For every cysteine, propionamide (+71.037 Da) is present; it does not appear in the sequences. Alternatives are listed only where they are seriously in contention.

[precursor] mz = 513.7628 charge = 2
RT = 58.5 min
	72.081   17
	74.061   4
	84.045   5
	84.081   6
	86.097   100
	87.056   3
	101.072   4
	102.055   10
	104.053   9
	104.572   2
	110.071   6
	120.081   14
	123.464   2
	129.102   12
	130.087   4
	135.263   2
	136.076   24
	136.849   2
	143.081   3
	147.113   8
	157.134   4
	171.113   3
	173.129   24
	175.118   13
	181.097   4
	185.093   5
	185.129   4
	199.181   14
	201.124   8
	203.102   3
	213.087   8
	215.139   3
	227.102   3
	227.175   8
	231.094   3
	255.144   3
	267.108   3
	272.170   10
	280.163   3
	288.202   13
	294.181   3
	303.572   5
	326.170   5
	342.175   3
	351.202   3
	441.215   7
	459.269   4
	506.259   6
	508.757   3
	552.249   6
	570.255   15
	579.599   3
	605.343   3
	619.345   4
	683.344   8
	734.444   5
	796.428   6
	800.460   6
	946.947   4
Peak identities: 74.061 Imm-T | 84.045 Imm-E-18 | 84.081 Imm-K-17 | 86.097 Imm-L/I | 102.055 a1 | 104.053 Imm-M | 120.081 Imm-F | 129.102 y1-18 | 130.087 y1-17 | 147.113 y1 | 199.181 int LL-28 | 203.102 a2 | 213.087 b2-18 | 215.139 int TL | 227.175 int LL | 231.094 b2 | 294.181 y2 | 326.170 b3-18 | 342.175 y5(2+) | 441.215 y3 | 506.259 y4-64 | 552.249 y4-18 | 570.255 y4 | 619.345 y5-64 | 683.344 y5 | 796.428 y6
Best match: ETLLEM(+15.99)FK - 99%
Mods: oxidation on M6 | Molecular formula: C46H75N9O15S | Calculated mass: 1025.5103 Da | Bonds covered: 6 of 7 | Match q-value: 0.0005 | Source protein: Threonine--tRNA ligase 1, cytoplasmic (TARS1, Q3ZBV8) | Residues: 224-231 | Species: Bos taurus | Measured neutral mass: 1025.511 Da

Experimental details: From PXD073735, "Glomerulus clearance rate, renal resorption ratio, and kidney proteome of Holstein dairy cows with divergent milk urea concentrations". The sample is from Bos taurus. Experimental condition: strain: German Holstein; material: kidney cortex and medulla; medium: total mixed ration, 15% crude protein. The enzyme used for digestion was trypsin. The mass spectrometer used for acquisition was Q Exactive HF.